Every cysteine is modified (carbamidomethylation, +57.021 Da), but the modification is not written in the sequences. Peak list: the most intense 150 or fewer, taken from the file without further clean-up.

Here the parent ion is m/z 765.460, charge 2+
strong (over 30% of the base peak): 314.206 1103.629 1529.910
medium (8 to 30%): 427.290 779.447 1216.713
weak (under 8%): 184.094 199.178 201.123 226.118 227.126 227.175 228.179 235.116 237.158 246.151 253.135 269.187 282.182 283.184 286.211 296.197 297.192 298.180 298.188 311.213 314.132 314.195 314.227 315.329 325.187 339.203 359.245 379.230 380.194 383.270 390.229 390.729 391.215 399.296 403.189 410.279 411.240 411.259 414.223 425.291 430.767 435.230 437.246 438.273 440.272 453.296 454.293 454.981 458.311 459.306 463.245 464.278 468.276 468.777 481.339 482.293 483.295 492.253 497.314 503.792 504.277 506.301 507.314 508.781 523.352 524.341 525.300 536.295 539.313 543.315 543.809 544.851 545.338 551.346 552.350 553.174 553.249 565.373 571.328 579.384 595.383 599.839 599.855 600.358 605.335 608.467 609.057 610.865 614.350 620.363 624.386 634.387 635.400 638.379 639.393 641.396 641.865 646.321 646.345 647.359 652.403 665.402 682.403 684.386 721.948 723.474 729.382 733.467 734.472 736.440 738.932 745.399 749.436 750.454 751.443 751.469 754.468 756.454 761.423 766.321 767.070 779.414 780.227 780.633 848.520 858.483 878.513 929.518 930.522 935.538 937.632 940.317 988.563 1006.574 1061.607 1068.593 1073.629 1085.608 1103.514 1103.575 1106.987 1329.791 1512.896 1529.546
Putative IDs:
- SLLIPAGVPHSVIAR 0.99
Chemical formula: C70H120N20O18 | Bonds covered: 11 of 14 | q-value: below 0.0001 | From protein: Cupin 2 conserved barrel domain protein (Amuc_0914, B2UQL1) | Position in protein: 84-98 | Taxon: Akkermansia muciniphila | Measured neutral mass: 1528.905 Da | Residues the ladder does not order: V12-R15
Ion assignments: internal-LL-CO (199.178), b2+ (201.123), internal-PAG (226.118), internal-LL (227.175), internal-PH (235.116), internal-IPA (282.182), a3+ (286.211), b3-H2O+ (296.197), b3+ (314.206), internal-PAGV (325.187), internal-IPAG (339.203), y7++ (390.229), y7++ isotope (390.729), a4+ (399.296), b4+ (427.290), internal-HSVI (437.246), y4+ (458.311), y9++ (468.276), y9++ isotope (468.777), y10++ (503.792), b5+ (524.341), y11-H2O++ (543.315), y11-NH3++ (543.809), y5+ (545.338), b6+ (595.383), y12-H2O++ (599.855), y12-H2O++ isotope (600.358), internal-PHSVIA (605.335), b7-H2O+ (634.387), b7+ (652.403), y13++ (665.402), y6+ (682.403), y14++ (721.948), a8+ (723.474), b8+ (751.469), p-H2O++ (756.454), y7+ (779.447), b9+ (848.520), y8+ (878.513), y9+ (935.538), y10-H2O+ (988.563), y10+ (1006.574), y11-H2O+ (1085.608), y11+ (1103.629), y12+ (1216.713), y13+ (1329.791), p+ (1529.910)

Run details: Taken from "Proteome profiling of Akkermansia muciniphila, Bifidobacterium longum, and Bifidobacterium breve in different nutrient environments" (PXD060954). The sample comes from Akkermansia muciniphila ATCC BAA-835. The sample: strain: ATCC BAA-835; treatment: monoculture; medium: BHI base medium; material: cell pellet; time: 24 h. The protease used was trypsin. The spectra were recorded on timsTOF Pro.